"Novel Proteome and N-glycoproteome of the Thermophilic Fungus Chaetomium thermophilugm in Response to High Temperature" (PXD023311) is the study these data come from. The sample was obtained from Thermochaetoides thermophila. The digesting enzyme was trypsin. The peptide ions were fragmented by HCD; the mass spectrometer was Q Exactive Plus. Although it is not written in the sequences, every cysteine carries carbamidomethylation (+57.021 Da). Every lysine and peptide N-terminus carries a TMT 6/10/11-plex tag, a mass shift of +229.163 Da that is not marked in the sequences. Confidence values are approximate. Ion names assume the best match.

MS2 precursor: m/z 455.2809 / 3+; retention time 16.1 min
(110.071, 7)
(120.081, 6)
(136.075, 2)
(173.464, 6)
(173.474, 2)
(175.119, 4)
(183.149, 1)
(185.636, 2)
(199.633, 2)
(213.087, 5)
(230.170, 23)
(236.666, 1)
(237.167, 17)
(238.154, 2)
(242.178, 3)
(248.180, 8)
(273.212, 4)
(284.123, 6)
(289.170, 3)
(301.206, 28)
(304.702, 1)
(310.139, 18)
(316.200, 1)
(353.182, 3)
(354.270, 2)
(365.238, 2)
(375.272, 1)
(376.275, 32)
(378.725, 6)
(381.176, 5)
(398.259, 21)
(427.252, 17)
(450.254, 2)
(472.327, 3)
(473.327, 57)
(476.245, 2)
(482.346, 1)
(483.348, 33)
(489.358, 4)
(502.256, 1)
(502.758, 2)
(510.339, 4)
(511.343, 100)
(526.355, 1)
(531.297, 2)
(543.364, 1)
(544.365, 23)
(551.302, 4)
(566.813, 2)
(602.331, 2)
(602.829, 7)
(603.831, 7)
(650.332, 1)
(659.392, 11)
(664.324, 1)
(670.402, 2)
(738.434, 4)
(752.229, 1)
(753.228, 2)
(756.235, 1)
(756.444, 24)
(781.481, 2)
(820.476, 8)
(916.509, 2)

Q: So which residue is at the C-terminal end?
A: Lysine (K)

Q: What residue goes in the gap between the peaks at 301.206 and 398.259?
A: Gap: 97.053 | Match: proline (P) | Residue mass: 97.053

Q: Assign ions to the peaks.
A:
ion	m/z
internal PD	213.087
intact tag	230.170
y2++	237.167
a1	273.212
internal PDA	284.123
b1	301.206
internal PPD	310.139
y1	376.275
y5++	378.725
internal PPDA	381.176
b2	398.259
y6++	427.252
y2	473.327
a3	483.348
b3	511.343
y3-H2O	526.355
y3	544.365
y4	659.392
y5-H2O	738.434
y5	756.444
b6	820.476

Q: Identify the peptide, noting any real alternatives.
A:
  APIPPDAPK - near certain

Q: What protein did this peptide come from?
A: Methyltransferase-like protein (CTHT_0058360, G0SCT5, Chaetomium thermophilum), residues 68 to 76.

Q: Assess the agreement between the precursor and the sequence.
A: Calculated m/z: 455.2832; error: -5.0 ppm.

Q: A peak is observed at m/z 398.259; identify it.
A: Peak at m/z 398.259, assigned b2: the first 2 residues (AP), charge 1+.